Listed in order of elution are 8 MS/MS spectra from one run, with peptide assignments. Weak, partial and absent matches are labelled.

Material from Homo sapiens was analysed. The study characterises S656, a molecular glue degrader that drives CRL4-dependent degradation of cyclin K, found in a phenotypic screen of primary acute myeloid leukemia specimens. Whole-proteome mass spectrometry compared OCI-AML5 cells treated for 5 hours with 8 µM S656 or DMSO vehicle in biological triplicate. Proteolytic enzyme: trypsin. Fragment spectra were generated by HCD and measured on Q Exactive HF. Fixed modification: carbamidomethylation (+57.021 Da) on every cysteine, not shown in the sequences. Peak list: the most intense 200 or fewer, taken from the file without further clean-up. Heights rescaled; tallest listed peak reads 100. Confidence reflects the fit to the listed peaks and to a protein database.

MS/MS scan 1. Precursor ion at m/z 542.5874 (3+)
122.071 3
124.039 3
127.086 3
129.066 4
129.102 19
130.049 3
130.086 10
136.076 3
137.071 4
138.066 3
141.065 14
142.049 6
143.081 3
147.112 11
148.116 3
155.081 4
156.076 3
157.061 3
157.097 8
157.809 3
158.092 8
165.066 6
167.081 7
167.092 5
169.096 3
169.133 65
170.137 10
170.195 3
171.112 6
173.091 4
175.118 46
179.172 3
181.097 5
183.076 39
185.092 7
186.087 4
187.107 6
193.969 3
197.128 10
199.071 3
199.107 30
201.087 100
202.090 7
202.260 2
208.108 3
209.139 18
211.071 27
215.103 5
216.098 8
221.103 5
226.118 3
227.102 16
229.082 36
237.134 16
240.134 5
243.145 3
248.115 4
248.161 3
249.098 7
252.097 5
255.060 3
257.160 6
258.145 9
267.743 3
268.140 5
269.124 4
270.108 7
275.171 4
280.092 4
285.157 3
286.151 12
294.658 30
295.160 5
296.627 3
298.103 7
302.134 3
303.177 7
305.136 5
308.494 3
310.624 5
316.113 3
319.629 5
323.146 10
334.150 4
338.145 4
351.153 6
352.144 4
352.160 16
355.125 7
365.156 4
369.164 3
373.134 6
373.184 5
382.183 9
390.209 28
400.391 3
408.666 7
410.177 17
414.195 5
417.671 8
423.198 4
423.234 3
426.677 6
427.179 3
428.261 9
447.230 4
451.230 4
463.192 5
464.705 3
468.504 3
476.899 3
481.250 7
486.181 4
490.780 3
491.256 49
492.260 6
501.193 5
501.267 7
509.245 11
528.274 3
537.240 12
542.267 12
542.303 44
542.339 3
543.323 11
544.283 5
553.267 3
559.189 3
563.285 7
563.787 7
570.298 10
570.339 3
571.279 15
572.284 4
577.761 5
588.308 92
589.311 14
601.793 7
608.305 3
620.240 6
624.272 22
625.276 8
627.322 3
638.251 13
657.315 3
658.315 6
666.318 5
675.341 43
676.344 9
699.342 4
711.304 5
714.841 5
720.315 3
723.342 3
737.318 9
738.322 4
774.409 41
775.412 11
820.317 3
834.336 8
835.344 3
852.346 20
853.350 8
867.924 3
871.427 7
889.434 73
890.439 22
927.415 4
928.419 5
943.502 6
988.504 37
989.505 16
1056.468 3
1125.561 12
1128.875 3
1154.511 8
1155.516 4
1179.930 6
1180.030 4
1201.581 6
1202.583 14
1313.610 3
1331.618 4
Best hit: [+26.0157]-DSSGQHVDVSPTSQR 0.85
Mass error: -2.3 ppm
Explained intensity: 61%
Neutral mass: 1624.740 Da
Ions assigned: [(142.049, "b1+"), (157.097, "int. SP-CO"), (158.092, "y1-NH3+"), (167.081, "int. SP-H2O"), (169.096, "int. VS-H2O"), (171.112, "int. PT-CO"), (175.118, "y1+"), (181.097, "int. PT-H2O"), (185.092, "int. SP"), (186.087, "int. GQ"), (187.107, "int. VS"), (199.107, "int. PT"), (201.087, "a2+"), (202.090, "a2+ iso1"), (209.139, "int. HV-CO"), (211.071, "b2-H2O+"), (215.103, "int. VD"), (216.098, "int. SQ"), (229.082, "b2+"), (237.134, "int. HV"), (286.151, "y2-NH3+"), (294.658, "y5++"), (295.160, "y5++ iso1"), (298.103, "b3-H2O+"), (302.134, "int. DVS"), (303.177, "y2+"), (310.624, "b6-H2O++"), (316.113, "b3+"), (319.629, "b6++"), (323.146, "int. GQH"), (352.160, "int. HVD"), (355.125, "b4-H2O+"), (369.164, "b7++"), (373.134, "b4+"), (373.184, "y3-NH3+"), (390.209, "y3+"), (410.177, "int. SGQH"), (414.195, "int. PTSQ"), (417.671, "b8-H2O++"), (426.677, "b8++"), (427.179, "b8++ iso1"), (451.230, "int. HVDV"), (491.256, "y4+"), (492.260, "y4+ iso1"), (501.193, "b5+"), (563.285, "y10++"), (563.787, "y10++ iso1"), (570.298, "y5-H2O+"), (571.279, "y5-NH3+"), (572.284, "y5-NH3+ iso1"), (588.308, "y5+"), (589.311, "y5+ iso1"), (620.240, "b6-H2O+"), (638.251, "b6+"), (658.315, "y6-NH3+"), (675.341, "y6+"), (676.344, "y6+ iso1"), (699.342, "y13++"), (737.318, "b7+"), (738.322, "b7+ iso1"), (774.409, "y7+"), (775.412, "y7+ iso1"), (834.336, "b8-H2O+"), (835.344, "b8-H2O+ iso1"), (852.346, "b8+"), (853.350, "b8+ iso1"), (871.427, "y8-H2O+"), (889.434, "y8+"), (890.439, "y8+ iso1"), (988.504, "y9+"), (989.505, "y9+ iso1"), (1125.561, "y10+")]

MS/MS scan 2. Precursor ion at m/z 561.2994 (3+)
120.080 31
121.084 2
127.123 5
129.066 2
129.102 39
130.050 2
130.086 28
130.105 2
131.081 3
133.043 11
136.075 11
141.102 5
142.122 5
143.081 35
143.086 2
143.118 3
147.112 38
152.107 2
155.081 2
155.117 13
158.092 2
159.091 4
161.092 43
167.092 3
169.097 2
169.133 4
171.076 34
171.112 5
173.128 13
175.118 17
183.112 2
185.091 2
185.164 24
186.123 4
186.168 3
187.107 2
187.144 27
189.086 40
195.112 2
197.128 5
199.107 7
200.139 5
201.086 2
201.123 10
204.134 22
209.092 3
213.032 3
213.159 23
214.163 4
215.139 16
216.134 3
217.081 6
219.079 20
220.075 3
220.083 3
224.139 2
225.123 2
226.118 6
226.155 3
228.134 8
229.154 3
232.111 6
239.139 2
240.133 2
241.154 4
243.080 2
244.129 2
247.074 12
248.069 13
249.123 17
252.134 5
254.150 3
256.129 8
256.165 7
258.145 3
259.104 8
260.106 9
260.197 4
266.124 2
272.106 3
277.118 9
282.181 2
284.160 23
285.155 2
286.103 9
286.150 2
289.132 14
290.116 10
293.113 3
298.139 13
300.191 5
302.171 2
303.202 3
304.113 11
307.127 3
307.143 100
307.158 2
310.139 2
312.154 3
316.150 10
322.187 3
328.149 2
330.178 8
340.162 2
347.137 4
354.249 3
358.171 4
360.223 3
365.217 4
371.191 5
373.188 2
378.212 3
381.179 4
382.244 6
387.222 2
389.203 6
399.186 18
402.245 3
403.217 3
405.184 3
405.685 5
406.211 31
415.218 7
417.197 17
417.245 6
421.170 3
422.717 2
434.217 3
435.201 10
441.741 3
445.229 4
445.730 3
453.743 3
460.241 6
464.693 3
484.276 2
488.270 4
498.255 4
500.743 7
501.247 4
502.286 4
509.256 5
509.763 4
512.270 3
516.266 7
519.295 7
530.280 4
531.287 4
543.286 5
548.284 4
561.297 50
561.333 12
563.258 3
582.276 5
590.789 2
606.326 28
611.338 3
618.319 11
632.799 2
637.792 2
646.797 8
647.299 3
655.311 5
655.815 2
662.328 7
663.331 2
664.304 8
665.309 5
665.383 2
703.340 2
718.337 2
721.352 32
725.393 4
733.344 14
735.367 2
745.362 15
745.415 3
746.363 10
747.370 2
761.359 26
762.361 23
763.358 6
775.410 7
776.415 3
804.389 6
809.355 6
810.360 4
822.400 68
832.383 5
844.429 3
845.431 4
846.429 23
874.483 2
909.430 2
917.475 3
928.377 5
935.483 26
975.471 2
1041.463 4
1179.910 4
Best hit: [+26.0157]-KNIPEGSHQYELLK 0.25
Neutral mass: 1680.876 Da
Ions assigned: [(127.123, "a1+"), (129.102, "y1-H2O+"), (130.086, "y1-NH3+"), (130.105, "y1-H2O+ iso1"), (136.075, "Imm-Y"), (147.112, "y1+"), (155.117, "b1+"), (183.112, "b3-NH3++"), (187.144, "y3++"), (252.134, "b2-NH3+"), (260.197, "y2+"), (354.249, "a3+"), (365.217, "b3-NH3+"), (382.244, "b3+"), (445.229, "b8++"), (445.730, "b8++ iso1"), (500.743, "b9-NH3++"), (501.247, "b9-NH3++ iso1"), (509.256, "b9++"), (561.297, "precursor+++"), (582.276, "b10-NH3++"), (590.789, "b10++"), (646.797, "b11-NH3++"), (647.299, "b11-NH3++ iso1"), (655.311, "b11++"), (655.815, "b11++ iso1"), (665.383, "y5+"), (703.340, "b12-NH3++"), (735.367, "b7-NH3+")]

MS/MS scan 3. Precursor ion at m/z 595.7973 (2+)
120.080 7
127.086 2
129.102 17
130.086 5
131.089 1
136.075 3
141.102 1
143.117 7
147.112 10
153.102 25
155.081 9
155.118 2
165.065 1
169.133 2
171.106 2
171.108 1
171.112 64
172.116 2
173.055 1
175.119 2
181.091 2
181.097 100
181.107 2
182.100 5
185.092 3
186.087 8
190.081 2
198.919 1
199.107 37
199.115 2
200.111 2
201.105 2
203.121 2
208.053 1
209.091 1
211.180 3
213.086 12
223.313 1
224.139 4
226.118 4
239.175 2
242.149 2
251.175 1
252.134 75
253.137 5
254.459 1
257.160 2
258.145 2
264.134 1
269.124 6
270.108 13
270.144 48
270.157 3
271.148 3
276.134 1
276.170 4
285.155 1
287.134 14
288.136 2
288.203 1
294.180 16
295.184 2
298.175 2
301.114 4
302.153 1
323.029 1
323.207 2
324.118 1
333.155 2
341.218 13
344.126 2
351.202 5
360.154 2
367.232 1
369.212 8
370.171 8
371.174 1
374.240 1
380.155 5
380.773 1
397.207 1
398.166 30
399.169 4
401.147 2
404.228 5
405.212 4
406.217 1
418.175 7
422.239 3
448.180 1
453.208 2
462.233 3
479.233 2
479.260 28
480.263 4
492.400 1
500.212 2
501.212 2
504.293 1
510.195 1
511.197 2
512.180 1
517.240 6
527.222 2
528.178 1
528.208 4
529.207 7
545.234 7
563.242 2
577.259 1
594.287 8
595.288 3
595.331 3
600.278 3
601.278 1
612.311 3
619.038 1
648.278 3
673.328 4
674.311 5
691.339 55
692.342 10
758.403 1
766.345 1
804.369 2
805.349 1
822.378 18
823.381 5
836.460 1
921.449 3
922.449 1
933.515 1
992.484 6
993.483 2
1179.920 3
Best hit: [+26.0157]-ATAVMPDGQFK 0.90
Mass error: -0.1 ppm
Explained intensity: 75%
Neutral mass: 1189.580 Da
Ions assigned: [(120.080, "Imm-F"), (129.102, "y1-H2O+"), (130.086, "y1-NH3+"), (131.089, "y1-NH3+ iso1"), (147.112, "y1+"), (171.112, "a2+"), (172.116, "a2+ iso1"), (173.055, "int. DG"), (181.097, "b2-H2O+"), (182.100, "b2-H2O+ iso1"), (185.092, "int. PD-CO"), (186.087, "int. GQ"), (199.107, "b2+"), (200.111, "b2+ iso1"), (213.086, "int. PD"), (242.149, "a3+"), (252.134, "b3-H2O+"), (253.137, "b3-H2O+ iso1"), (270.108, "int. PDG"), (270.144, "b3+"), (271.148, "b3+ iso1"), (276.134, "int. QF"), (276.170, "y2-H2O+"), (294.180, "y2+"), (295.184, "y2+ iso1"), (301.114, "int. DGQ"), (302.153, "int. AVM"), (333.155, "int. GQF"), (341.218, "a4+"), (344.126, "int. MPD"), (351.202, "b4-H2O+"), (369.212, "b4+"), (398.166, "int. PDGQ"), (399.169, "int. PDGQ iso1"), (401.147, "int. MPDG"), (404.228, "y3-H2O+"), (405.212, "y3-NH3+"), (406.217, "y3-NH3+ iso1"), (422.239, "y3+"), (448.180, "int. DGQF"), (462.233, "y4-NH3+"), (479.260, "y4+"), (480.263, "y4+ iso1"), (545.234, "int. PDGQF"), (577.259, "y5-NH3+"), (673.328, "y6-H2O+"), (674.311, "y6-NH3+"), (691.339, "y6+"), (692.342, "y6+ iso1"), (804.369, "y7-H2O+"), (805.349, "y7-NH3+"), (822.378, "y7+"), (823.381, "y7+ iso1"), (921.449, "y8+"), (922.449, "y8+ iso1"), (992.484, "y9+"), (993.483, "y9+ iso1")]

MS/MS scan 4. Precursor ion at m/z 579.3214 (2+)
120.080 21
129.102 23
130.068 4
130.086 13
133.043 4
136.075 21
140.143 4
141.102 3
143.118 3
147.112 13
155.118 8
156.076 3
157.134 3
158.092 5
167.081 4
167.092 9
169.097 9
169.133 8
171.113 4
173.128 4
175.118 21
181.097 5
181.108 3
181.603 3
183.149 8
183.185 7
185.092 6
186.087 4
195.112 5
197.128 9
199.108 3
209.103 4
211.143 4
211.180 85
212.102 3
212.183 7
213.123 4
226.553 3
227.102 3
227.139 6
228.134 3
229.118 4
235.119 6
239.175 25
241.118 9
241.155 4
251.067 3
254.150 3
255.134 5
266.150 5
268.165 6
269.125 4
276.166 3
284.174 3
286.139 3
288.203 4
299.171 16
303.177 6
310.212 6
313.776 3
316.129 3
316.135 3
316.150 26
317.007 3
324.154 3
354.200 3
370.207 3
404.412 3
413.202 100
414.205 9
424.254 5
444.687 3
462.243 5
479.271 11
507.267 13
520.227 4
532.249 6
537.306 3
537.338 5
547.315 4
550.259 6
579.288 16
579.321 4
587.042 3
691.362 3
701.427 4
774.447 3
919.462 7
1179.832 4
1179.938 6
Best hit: [+26.0157]-VLANLAHPPAE 0.90
Mass error: +3.6 ppm
Explained intensity: 42%
Neutral mass: 1156.628 Da
Ions assigned: [(211.180, "a2+"), (212.183, "a2+ iso1"), (239.175, "b2+"), (266.150, "int. PPA"), (299.171, "int. LAN"), (310.212, "b3+"), (316.150, "y3+"), (370.207, "int. ANLA"), (413.202, "y4+"), (414.205, "y4+ iso1"), (424.254, "b4+"), (532.249, "y5-H2O+"), (537.338, "b5+"), (550.259, "y5+"), (579.321, "precursor++"), (919.462, "y9+")]

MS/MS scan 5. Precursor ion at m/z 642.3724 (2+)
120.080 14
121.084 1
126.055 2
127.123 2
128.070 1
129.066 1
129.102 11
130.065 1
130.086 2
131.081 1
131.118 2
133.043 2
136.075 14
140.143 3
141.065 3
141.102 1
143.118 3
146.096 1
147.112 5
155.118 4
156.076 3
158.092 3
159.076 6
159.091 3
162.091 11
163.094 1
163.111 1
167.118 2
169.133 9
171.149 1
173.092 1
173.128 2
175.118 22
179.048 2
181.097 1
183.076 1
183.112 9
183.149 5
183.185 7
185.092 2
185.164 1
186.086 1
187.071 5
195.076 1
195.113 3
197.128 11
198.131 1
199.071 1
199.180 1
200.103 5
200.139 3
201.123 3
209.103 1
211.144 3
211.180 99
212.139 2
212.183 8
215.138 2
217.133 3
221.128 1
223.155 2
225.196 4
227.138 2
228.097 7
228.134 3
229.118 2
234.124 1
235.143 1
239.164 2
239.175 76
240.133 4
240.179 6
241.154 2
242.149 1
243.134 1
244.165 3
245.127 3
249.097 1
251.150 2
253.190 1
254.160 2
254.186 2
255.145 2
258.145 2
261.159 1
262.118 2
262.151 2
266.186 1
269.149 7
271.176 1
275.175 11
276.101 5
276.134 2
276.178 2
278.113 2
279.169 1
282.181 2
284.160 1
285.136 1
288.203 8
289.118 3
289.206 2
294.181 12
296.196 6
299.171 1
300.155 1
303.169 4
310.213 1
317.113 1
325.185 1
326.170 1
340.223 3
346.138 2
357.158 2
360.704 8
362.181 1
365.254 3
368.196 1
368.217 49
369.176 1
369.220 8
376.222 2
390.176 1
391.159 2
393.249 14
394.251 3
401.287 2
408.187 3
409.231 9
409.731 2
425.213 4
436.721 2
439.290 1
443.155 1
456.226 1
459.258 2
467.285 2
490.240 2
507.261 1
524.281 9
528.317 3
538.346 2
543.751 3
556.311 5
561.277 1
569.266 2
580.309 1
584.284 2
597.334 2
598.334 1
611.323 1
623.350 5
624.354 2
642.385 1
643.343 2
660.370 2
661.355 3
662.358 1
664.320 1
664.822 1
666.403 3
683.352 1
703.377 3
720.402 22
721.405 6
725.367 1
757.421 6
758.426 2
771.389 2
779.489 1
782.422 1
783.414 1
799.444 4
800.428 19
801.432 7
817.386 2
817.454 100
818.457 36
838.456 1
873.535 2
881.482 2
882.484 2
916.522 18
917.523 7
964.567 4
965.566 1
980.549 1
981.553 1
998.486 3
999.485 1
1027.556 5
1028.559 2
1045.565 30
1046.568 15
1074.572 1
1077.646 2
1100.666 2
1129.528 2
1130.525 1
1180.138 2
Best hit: [+26.0157]-VLEVPPVVYSR 0.85
Mass error: +1.3 ppm
Explained intensity: 66%
Neutral mass: 1282.730 Da
Ions assigned: [(136.075, "Imm-Y"), (158.092, "y1-NH3+"), (167.118, "int. PP-CO"), (169.133, "int. VP-CO"), (175.118, "y1+"), (195.113, "int. PP"), (197.128, "int. VP"), (198.131, "int. VP iso1"), (201.123, "int. EV-CO"), (211.180, "a2+"), (212.183, "a2+ iso1"), (215.138, "int. LE-CO"), (229.118, "int. EV"), (239.175, "b2+"), (240.179, "b2+ iso1"), (243.134, "int. LE"), (245.127, "y2-NH3+"), (262.151, "y2+"), (294.181, "int. VPP"), (296.196, "int. PVV"), (303.169, "y5-H2O++"), (326.170, "int. EVP"), (340.223, "a3+"), (360.704, "y6++"), (368.217, "b3+"), (369.220, "b3+ iso1"), (393.249, "int. VPPV"), (394.251, "int. VPPV iso1"), (408.187, "y3-NH3+"), (409.231, "y7++"), (409.731, "y7++ iso1"), (425.213, "y3+"), (439.290, "a4+"), (459.258, "int. PVVY"), (467.285, "b4+"), (524.281, "y4+"), (556.311, "int. PPVVY"), (623.350, "y5+"), (624.354, "y5+ iso1"), (643.343, "int. PPVVYS"), (703.377, "y6-NH3+"), (720.402, "y6+"), (721.405, "y6+ iso1"), (799.444, "y7-H2O+"), (800.428, "y7-NH3+"), (801.432, "y7-NH3+ iso1"), (817.454, "y7+"), (818.457, "y7+ iso1"), (916.522, "y8+"), (917.523, "y8+ iso1"), (1027.556, "y9-H2O+"), (1028.559, "y9-H2O+ iso1"), (1045.565, "y9+"), (1046.568, "y9+ iso1")]

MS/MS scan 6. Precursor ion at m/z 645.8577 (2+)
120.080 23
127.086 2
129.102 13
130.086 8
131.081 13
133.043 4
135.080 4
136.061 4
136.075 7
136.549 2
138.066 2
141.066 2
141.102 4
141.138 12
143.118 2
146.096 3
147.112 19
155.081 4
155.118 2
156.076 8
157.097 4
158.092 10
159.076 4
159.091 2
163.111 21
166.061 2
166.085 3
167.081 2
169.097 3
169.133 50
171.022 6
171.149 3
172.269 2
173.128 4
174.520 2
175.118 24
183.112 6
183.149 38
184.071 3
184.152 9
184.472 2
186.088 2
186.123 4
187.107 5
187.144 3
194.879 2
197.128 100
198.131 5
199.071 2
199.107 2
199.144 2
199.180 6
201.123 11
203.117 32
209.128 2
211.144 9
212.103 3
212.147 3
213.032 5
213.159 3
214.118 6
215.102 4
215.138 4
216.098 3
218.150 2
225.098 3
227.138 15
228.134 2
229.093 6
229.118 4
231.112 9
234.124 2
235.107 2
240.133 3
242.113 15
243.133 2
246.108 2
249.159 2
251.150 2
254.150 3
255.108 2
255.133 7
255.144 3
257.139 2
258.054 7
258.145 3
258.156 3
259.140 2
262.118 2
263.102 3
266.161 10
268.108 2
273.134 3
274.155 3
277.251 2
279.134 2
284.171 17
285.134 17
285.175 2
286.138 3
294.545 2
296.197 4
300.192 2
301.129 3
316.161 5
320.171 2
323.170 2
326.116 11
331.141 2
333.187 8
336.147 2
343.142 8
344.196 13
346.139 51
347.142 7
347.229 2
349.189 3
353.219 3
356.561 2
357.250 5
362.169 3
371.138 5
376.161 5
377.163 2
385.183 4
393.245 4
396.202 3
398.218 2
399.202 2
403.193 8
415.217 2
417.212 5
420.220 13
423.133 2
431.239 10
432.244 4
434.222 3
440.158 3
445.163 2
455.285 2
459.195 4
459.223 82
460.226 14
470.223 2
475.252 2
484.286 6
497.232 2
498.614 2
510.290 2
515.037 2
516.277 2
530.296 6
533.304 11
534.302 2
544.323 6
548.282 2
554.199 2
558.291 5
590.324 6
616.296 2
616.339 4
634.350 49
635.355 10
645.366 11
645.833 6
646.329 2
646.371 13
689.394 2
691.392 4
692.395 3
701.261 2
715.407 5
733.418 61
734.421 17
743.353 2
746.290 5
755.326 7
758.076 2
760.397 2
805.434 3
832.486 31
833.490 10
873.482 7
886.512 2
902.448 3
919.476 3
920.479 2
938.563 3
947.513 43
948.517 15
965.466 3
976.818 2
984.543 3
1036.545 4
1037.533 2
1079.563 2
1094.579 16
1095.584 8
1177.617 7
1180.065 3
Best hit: [+26.0157]-IGFDVVTLSGTR 0.85
Mass error: +2.2 ppm
Explained intensity: 50%
Neutral mass: 1289.701 Da
Ions assigned: [(120.080, "Imm-F"), (131.081, "int. GT-CO"), (141.066, "int. GT-H2O"), (158.092, "y1-NH3+"), (159.076, "int. GT"), (169.133, "a2+"), (171.149, "int. VV-CO"), (173.128, "int. VT-CO"), (175.118, "y1+"), (183.112, "int. VT-H2O"), (187.107, "int. DV-CO"), (187.144, "int. TL-CO"), (197.128, "b2+"), (198.131, "b2+ iso1"), (199.144, "int. VV"), (201.123, "int. VT"), (215.102, "int. DV"), (215.138, "int. TL"), (235.107, "int. FD-CO"), (240.133, "int. LSG-H2O"), (246.108, "int. SGT"), (258.145, "int. LSG"), (258.156, "y2-H2O+"), (259.140, "y2-NH3+"), (263.102, "int. FD"), (300.192, "int. VVT"), (316.161, "y3-NH3+"), (333.187, "y3+"), (344.196, "b3+"), (362.169, "int. FDV"), (403.193, "y4-NH3+"), (415.217, "int. DVVT"), (420.220, "y4+"), (459.223, "b4+"), (460.226, "b4+ iso1"), (516.277, "y5-NH3+"), (530.296, "a5+"), (533.304, "y5+"), (534.302, "y5+ iso1"), (558.291, "b5+"), (616.339, "y6-H2O+"), (634.350, "y6+"), (635.355, "y6+ iso1"), (715.407, "y7-H2O+"), (733.418, "y7+"), (734.421, "y7+ iso1"), (832.486, "y8+"), (833.490, "y8+ iso1"), (947.513, "y9+"), (948.517, "y9+ iso1"), (1094.579, "y10+"), (1095.584, "y10+ iso1")]

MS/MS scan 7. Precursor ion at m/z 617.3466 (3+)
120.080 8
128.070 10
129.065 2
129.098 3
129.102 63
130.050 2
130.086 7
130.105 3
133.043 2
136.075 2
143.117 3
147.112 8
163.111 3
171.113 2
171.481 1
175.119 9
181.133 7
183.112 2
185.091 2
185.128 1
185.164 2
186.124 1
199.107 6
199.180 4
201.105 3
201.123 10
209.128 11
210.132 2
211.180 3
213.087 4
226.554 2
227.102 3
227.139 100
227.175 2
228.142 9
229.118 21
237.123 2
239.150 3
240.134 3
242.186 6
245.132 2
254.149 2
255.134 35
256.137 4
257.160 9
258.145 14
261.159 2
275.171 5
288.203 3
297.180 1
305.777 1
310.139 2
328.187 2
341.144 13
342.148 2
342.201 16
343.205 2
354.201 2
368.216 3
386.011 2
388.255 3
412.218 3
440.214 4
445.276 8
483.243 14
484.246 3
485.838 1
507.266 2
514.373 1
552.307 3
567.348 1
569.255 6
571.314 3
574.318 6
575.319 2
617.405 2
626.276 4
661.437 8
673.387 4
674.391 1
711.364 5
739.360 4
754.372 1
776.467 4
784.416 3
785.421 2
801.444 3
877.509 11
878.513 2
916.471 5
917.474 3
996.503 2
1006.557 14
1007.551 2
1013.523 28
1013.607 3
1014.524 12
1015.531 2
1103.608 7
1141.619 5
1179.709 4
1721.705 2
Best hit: [+26.0157]-EVIDLLKPDQVEGIQK 0.90
Mass error: -0.9 ppm
Explained intensity: 73%
Neutral mass: 1849.018 Da
Ions assigned: [(128.070, "a1+"), (129.102, "y1-H2O+"), (130.086, "y1-NH3+"), (130.105, "y1-H2O+ iso1"), (143.117, "int. GI-CO"), (147.112, "y1+"), (171.113, "int. GI"), (185.091, "int. PD-CO"), (199.180, "int. LL-CO"), (201.123, "int. ID-CO"), (213.087, "int. PD"), (227.139, "a2+"), (227.175, "int. LL"), (228.142, "a2+ iso1"), (229.118, "int. ID"), (237.123, "b2-H2O+"), (242.186, "int. LK"), (255.134, "b2+"), (256.137, "b2+ iso1"), (257.160, "y2-H2O+"), (258.145, "y2-NH3+"), (275.171, "y2+"), (328.187, "int. VID"), (341.144, "int. PDQ"), (342.148, "int. PDQ iso1"), (342.201, "int. IDL"), (343.205, "int. IDL iso1"), (368.216, "b3+"), (388.255, "y3+"), (440.214, "int. PDQV"), (445.276, "y4+"), (483.243, "b4+"), (484.246, "b4+ iso1"), (507.266, "y9++"), (569.255, "int. PDQVE"), (571.314, "y10++"), (574.318, "y5+"), (575.319, "y5+ iso1"), (626.276, "int. PDQVEG"), (673.387, "y6+"), (674.391, "y6+ iso1"), (784.416, "y7-NH3+"), (785.421, "y7-NH3+ iso1"), (801.444, "y7+"), (916.471, "y8+"), (917.474, "y8+ iso1"), (996.503, "y9-NH3+"), (1013.523, "y9+"), (1014.524, "y9+ iso1"), (1015.531, "y9+ iso2"), (1141.619, "y10+")]

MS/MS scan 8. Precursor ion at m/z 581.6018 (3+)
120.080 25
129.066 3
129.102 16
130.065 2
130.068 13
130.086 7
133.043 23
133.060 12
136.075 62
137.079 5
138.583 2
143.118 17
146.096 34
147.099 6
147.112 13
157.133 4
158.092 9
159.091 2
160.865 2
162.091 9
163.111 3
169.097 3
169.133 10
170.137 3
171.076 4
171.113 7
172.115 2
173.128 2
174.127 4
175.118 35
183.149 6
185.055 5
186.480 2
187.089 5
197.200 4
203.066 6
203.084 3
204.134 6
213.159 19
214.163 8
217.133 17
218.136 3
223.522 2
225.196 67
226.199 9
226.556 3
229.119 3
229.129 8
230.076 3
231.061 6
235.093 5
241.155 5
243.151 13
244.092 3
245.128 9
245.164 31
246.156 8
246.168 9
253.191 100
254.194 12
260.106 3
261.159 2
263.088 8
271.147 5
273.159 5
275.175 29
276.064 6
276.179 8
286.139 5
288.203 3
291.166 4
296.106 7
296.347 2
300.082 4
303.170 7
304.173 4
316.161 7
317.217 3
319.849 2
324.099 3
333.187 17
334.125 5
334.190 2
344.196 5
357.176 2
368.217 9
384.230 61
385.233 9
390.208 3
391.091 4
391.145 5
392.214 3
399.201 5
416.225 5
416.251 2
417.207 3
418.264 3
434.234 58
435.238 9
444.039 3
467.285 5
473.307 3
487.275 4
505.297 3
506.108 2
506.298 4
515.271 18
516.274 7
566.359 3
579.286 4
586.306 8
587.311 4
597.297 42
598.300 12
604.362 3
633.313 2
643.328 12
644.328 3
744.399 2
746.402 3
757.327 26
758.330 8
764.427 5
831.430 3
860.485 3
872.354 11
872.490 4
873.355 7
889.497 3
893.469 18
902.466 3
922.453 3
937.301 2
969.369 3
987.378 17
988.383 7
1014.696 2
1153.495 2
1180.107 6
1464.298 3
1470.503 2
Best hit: [+26.0157]-LLMMAGIDDCYTSAR 0.90
Mass error: -0.1 ppm
Explained intensity: 60%
Neutral mass: 1741.784 Da
Ions assigned: [(129.066, "int. AG"), (133.043, "Imm-C(cam)"), (136.075, "Imm-Y"), (137.079, "Imm-Y iso1"), (143.118, "int. GI-CO"), (158.092, "y1-NH3+"), (171.113, "int. GI"), (172.115, "int. GI iso1"), (175.118, "y1+"), (203.066, "int. DD-CO"), (203.084, "int. MA"), (225.196, "a2+"), (226.199, "a2+ iso1"), (229.119, "int. ID"), (229.129, "y2-NH3+"), (231.061, "int. DD"), (235.093, "int. MM-CO"), (246.156, "y2+"), (253.191, "b2+"), (254.194, "b2+ iso1"), (260.106, "int. MAG"), (263.088, "int. MM"), (276.064, "int. DC"), (286.139, "int. GID"), (296.106, "int. CY-CO"), (316.161, "y3-NH3+"), (324.099, "int. CY"), (333.187, "y3+"), (334.125, "int. MMA"), (334.190, "y3+ iso1"), (357.176, "int. AGID"), (384.230, "b3+"), (385.233, "b3+ iso1"), (391.091, "int. DDC"), (391.145, "int. MMAG"), (416.225, "y4-H2O+"), (417.207, "y4-NH3+"), (434.234, "y4+"), (435.238, "y4+ iso1"), (487.275, "a4+"), (515.271, "b4+"), (516.274, "b4+ iso1"), (579.286, "y5-H2O+"), (586.306, "b5+"), (587.311, "b5+ iso1"), (597.297, "y5+"), (598.300, "y5+ iso1"), (643.328, "b6+"), (644.328, "b6+ iso1"), (757.327, "y6+"), (758.330, "y6+ iso1"), (872.354, "y7+"), (873.355, "y7+ iso1"), (969.369, "y8-H2O+"), (987.378, "y8+"), (988.383, "y8+ iso1")]